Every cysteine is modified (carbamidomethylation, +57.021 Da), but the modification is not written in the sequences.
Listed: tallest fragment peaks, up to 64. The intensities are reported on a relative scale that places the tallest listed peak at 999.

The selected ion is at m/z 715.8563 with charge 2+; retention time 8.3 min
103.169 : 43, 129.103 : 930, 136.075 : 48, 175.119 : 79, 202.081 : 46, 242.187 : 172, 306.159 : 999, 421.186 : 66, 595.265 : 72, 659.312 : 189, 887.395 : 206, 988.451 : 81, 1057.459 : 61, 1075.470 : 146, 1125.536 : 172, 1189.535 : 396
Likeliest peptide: LKNSTSEHIDMR (prob. 0.99)
Cleavages seen: 8 of 11 | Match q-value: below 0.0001 | From protein: Penicillin-binding protein activator LpoB (MXAN_5684, Q1D0K1) | Residues: 82-93 | Neutral mass: 1429.698 Da | Stretches of unproven order: S6-I9
Identified fragments: 175.119 y1, 306.159 y2, 421.186 y3, 887.395 y7, 988.451 y8, 1075.470 y9, 1189.535 y10, 595.265 y10(2+), 659.312 y11(2+), 242.187 b2, 1125.536 b10, 1057.459 y9-18, 202.081 internal-NS

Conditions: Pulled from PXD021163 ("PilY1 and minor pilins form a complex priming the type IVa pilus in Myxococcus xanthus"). The origin of the sample is Myxococcus xanthus DK 1622. Sample conditions: strain: DK1622 derivative. Proteins were digested with trypsin. Acquisition instrument: Q Exactive.